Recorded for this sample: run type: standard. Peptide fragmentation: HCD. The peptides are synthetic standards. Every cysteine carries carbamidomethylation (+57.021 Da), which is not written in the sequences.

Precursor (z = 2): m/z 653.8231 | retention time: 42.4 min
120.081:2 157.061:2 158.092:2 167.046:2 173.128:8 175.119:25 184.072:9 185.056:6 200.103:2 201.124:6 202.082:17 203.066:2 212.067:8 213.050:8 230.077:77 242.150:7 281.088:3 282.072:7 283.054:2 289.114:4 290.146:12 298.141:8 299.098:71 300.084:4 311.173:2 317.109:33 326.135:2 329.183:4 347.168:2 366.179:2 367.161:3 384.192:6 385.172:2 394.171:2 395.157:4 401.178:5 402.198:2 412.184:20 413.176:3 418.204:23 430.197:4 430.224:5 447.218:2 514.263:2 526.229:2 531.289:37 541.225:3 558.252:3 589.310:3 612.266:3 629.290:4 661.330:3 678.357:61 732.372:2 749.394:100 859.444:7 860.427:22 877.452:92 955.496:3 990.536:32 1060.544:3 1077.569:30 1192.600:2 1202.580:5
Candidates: {"NDSLQAFLQDR": 0.99}
Modified residues: none
Theoretical neutral mass: 1305.6313 Da
Mass error: +0.2 ppm
Bonds covered: 10 of 10
Observed mass: 1305.632 Da
What each peak is: 175.12 y1, 290.15 y2, 418.20 y3, 531.29 y4, 678.36 y5, 749.39 y6, 877.45 y7, 990.54 y8, 1077.57 y9, 1192.60 y10, 230.08 b2, 317.11 b3, 430.20 b4, 558.25 b5, 629.29 b6, 158.09 y1-17, 401.18 y3-17, 514.26 y4-17, 661.33 y5-17, 732.37 y6-17, 859.44 y7-18, 860.43 y7-17, 430.22 y7-18(2+), 1060.54 y9-17, 212.07 b2-18, 213.05 b2-17, 299.10 b3-18, 300.08 b3-17, 412.18 b4-18, 541.23 b5-17, 612.27 b6-17, 202.08 a2, 289.11 a3, 402.20 a4, 173.13 int. SL-28, 185.06 int. DS-18, 200.10 int. QA, 201.12 int. SL, 203.07 int. DS, 242.15 int. LQ, 311.17 int. SLQ-18, 329.18 int. SLQ, 120.08 imm. F